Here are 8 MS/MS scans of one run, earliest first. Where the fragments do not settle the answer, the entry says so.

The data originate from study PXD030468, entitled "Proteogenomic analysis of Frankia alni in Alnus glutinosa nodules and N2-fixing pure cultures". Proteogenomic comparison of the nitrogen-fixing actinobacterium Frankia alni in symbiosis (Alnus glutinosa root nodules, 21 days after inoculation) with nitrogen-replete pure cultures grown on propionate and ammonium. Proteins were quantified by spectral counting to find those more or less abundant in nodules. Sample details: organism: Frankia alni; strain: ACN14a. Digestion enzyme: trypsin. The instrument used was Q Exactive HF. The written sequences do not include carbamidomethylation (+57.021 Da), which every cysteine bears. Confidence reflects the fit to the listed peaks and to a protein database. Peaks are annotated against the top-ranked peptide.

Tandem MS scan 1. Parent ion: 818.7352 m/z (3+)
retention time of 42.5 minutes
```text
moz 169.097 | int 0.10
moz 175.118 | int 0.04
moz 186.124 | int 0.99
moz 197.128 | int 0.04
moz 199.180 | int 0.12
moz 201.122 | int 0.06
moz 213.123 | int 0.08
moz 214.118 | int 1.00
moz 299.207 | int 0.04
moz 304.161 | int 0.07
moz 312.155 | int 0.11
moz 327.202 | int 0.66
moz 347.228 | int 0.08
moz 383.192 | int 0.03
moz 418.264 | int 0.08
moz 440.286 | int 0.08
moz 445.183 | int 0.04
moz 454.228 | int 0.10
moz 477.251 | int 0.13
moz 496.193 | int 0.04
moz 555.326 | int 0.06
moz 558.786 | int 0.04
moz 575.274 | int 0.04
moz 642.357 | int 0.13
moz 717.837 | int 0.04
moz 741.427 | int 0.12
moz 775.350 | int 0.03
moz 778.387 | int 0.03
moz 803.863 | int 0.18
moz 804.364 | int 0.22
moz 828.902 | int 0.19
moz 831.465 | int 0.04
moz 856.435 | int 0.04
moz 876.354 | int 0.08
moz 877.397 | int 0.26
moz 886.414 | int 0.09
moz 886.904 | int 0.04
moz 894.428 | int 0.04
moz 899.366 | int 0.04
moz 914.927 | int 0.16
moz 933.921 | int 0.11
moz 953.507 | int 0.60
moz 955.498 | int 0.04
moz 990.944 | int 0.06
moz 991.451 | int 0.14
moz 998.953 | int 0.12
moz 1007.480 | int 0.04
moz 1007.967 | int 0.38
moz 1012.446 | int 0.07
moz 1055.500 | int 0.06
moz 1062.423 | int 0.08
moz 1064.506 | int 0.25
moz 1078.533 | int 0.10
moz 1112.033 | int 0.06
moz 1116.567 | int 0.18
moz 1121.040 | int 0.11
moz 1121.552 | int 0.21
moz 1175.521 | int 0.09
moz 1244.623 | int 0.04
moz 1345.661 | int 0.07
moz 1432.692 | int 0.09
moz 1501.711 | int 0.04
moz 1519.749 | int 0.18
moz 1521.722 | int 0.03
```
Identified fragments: no ion series assigned
Potential peptides: unassigned

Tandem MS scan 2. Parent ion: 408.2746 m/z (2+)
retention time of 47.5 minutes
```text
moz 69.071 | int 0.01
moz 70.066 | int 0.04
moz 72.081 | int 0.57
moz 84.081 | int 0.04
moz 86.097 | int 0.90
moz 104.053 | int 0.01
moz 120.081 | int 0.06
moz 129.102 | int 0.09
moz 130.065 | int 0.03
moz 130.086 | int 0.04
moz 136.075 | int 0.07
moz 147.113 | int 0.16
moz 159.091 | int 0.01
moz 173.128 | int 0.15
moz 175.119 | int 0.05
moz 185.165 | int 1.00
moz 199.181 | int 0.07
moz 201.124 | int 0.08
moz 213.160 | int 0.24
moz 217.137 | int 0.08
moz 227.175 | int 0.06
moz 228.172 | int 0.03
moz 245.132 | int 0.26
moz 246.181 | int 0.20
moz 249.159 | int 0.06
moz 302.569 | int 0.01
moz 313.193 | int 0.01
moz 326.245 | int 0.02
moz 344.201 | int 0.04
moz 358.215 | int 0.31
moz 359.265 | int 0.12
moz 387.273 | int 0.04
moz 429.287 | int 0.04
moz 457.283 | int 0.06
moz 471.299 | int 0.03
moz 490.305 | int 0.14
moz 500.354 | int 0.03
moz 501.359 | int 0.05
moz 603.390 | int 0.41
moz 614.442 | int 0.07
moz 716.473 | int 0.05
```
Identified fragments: 72.081 -> immonium V, 84.081 -> immonium K-NH3, 86.097 -> immonium L/I, 104.053 -> immonium M, 129.102 -> y1-H2O, 130.086 -> y1-NH3, 147.113 -> y1, 185.165 -> a2, 199.181 -> internal-II-CO, 213.160 -> b2, 217.137 -> internal-IM-CO, 227.175 -> internal-II, 228.172 -> y2-H2O, 245.132 -> internal-IM, 246.181 -> y2, 326.245 -> b3, 344.201 -> internal-MLV, 358.215 -> internal-IIM, 359.265 -> y3, 429.287 -> a4, 457.283 -> b4, 471.299 -> internal-IIML, 490.305 -> y4, 603.390 -> y5, 716.473 -> y6
Potential peptides:
1. VIIMLVK (0.95)
Elemental formula: C39H74N8O8S
Precursor mass error: -0.5 ppm

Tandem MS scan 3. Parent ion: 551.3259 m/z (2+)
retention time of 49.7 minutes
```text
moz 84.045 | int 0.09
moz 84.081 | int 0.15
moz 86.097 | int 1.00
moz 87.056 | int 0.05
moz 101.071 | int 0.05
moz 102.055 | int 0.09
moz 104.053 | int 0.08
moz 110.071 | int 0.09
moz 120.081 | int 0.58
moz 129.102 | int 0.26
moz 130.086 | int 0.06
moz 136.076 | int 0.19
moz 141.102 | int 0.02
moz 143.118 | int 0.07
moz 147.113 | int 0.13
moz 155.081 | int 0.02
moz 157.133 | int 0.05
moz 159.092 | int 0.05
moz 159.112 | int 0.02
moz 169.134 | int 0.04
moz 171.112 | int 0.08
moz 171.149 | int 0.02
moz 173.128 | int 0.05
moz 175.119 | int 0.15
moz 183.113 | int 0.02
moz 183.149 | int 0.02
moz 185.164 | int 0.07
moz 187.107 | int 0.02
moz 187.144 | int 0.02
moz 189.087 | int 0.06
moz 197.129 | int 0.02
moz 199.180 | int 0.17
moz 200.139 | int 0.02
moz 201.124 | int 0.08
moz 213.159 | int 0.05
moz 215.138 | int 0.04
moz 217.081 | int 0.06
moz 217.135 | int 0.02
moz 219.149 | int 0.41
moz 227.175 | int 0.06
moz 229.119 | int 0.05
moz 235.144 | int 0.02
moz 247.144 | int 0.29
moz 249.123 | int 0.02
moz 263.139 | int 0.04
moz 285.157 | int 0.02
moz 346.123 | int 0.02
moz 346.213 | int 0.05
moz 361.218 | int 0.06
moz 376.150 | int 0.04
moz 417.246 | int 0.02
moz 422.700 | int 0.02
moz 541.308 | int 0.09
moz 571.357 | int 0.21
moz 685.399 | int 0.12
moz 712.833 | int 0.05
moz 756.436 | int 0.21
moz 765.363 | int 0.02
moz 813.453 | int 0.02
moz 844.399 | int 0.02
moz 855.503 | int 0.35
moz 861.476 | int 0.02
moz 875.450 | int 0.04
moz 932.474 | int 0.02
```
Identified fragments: 86.097 -> immonium L/I, 87.056 -> immonium N, 120.081 -> immonium F, 143.118 -> internal-VA-CO, 159.112 -> internal-SV-CO, 171.112 -> internal-VA, 173.128 -> internal-LS-CO, 175.119 -> y1, 183.113 -> internal-LS-H2O, 187.107 -> internal-SV, 201.124 -> internal-LS, 219.149 -> a2, 247.144 -> b2, 285.157 -> internal-VAN, 346.213 -> b3, 361.218 -> y3, 417.246 -> b4, 571.357 -> y5, 685.399 -> y6, 756.436 -> y7, 855.503 -> y8
Potential peptides:
1. FVVANPLSVR (0.75)

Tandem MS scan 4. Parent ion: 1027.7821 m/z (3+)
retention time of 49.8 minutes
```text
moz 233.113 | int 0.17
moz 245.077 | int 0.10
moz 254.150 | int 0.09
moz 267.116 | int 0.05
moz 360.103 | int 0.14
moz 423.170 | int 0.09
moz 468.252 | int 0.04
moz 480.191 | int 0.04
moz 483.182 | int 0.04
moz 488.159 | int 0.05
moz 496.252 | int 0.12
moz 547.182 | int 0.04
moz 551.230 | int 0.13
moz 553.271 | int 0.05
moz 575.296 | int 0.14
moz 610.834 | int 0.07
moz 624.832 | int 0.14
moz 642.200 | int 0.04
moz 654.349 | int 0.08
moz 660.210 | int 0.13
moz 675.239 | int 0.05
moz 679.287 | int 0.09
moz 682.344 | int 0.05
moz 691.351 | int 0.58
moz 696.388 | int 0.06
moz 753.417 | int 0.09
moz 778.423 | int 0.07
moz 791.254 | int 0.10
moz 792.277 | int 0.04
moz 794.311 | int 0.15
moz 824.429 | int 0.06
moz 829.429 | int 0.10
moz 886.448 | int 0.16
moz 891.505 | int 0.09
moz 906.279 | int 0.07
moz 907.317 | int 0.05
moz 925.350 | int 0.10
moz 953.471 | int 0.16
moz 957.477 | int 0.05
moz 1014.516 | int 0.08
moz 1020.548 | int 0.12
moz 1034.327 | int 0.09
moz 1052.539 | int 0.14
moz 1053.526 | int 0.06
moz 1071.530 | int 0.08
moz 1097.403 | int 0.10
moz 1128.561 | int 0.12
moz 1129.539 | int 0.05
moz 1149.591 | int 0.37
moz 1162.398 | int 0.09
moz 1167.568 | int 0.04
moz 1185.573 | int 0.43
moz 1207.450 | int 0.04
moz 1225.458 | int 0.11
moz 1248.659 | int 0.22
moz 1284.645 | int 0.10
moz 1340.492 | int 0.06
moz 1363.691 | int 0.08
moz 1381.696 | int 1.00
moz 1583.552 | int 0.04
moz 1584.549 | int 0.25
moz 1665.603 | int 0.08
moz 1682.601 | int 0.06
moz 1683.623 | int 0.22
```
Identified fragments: no ion series assigned
Potential peptides: unidentified

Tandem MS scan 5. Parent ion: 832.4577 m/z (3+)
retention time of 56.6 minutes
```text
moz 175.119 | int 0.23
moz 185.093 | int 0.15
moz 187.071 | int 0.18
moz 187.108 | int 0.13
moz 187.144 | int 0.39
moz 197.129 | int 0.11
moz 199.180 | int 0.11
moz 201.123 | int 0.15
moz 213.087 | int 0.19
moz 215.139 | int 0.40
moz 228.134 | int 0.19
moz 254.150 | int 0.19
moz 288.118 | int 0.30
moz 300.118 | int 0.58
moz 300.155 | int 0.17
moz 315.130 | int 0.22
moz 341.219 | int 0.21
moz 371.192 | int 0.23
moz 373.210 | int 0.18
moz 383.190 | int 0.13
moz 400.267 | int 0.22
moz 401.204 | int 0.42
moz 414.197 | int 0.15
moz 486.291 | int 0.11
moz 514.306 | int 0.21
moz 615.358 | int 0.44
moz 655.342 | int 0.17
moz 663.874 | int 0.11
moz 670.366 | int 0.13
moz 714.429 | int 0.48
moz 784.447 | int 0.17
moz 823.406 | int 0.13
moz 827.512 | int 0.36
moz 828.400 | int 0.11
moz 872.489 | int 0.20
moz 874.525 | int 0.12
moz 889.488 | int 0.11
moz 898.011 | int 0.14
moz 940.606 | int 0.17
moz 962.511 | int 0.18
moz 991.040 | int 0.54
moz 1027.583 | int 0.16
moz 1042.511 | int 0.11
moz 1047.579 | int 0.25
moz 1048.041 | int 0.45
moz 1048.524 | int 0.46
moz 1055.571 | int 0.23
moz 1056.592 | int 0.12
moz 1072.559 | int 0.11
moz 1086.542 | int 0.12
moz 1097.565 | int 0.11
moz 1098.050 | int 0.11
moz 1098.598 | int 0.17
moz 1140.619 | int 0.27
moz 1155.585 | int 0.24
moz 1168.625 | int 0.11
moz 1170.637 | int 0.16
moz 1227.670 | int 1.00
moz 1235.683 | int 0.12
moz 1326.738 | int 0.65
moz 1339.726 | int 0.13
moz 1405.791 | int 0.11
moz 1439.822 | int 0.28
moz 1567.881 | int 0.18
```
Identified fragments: no ion series assigned
Potential peptides: no peptide assigned

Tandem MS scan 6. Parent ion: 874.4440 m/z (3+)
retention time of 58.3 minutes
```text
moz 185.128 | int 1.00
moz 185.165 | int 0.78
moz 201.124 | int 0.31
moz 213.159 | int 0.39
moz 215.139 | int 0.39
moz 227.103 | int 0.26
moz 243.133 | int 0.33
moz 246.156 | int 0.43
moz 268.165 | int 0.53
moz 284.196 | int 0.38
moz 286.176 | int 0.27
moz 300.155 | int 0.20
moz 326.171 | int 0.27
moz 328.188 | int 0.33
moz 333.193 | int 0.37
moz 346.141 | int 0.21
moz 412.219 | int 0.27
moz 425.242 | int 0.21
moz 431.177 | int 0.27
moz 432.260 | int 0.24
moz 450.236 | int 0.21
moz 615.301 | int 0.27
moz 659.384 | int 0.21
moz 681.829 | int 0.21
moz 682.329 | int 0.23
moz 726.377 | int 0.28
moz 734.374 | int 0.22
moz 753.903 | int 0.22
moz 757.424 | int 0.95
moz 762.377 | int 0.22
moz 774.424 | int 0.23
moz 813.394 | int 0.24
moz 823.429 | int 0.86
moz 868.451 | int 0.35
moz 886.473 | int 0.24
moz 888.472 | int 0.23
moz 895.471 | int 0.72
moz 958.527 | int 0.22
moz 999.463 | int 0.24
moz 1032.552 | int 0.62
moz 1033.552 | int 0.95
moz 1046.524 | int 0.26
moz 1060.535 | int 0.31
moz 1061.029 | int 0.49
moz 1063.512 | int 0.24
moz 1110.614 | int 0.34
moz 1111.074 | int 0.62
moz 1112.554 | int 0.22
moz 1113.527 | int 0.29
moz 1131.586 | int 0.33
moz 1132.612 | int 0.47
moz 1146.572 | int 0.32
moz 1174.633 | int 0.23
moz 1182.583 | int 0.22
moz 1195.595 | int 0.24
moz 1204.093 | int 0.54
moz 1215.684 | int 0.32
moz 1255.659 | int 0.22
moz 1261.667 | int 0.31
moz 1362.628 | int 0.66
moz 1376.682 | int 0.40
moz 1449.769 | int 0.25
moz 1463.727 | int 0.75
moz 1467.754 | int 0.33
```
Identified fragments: no ion series assigned
Potential peptides: no peptide assigned

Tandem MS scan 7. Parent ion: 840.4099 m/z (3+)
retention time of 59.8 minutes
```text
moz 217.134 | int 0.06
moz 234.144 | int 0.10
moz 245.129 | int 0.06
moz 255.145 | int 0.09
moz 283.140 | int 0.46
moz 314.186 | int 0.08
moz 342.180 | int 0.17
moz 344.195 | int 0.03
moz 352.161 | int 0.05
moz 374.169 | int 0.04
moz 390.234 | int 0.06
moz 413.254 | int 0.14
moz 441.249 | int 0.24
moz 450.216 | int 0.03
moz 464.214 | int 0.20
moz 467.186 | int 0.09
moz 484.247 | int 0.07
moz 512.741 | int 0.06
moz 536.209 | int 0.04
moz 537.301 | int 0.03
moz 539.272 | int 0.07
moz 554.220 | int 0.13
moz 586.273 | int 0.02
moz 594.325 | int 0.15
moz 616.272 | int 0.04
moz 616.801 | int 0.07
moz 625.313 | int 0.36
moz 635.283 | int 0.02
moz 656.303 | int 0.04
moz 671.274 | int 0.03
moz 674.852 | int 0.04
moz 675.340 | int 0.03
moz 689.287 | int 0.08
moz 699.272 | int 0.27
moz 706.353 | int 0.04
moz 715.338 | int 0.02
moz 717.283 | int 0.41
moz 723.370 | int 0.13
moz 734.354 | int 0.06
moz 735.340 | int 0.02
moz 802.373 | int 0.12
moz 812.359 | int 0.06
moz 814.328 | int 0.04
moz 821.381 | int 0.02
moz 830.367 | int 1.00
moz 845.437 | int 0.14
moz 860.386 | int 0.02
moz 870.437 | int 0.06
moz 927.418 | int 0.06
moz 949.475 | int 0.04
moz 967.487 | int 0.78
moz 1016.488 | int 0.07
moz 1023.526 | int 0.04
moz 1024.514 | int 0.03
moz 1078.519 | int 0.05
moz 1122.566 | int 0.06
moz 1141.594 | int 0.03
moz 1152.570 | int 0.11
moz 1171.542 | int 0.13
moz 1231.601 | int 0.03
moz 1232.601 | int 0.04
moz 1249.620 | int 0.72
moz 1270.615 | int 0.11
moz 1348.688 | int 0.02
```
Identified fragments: no ion series assigned
Potential peptides: no peptide assigned

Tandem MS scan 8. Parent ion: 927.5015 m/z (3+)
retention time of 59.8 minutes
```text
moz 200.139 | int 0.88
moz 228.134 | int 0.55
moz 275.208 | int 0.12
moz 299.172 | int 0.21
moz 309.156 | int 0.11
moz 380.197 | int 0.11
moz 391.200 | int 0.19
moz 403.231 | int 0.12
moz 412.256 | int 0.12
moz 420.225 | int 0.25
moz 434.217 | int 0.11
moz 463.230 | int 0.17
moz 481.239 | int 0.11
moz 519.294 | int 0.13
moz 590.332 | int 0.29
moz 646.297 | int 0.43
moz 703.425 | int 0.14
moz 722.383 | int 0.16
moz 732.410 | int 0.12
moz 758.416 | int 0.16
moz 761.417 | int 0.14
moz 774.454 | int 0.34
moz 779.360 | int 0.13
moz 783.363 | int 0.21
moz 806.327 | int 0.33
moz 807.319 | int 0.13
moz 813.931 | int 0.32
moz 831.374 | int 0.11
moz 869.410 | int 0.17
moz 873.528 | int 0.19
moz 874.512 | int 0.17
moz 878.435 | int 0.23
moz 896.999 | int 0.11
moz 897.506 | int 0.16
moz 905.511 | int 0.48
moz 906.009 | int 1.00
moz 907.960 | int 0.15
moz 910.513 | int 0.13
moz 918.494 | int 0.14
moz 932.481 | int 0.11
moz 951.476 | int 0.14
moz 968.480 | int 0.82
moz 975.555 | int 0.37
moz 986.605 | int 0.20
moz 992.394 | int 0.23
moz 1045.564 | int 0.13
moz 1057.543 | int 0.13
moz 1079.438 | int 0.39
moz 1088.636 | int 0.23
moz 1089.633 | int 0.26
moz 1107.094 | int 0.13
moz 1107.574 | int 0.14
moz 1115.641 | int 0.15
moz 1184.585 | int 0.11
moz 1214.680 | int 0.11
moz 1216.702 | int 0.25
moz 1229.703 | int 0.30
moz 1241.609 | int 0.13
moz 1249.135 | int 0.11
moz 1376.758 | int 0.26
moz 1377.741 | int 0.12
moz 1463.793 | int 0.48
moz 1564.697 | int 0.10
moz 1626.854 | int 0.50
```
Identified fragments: no ion series assigned
Potential peptides: none found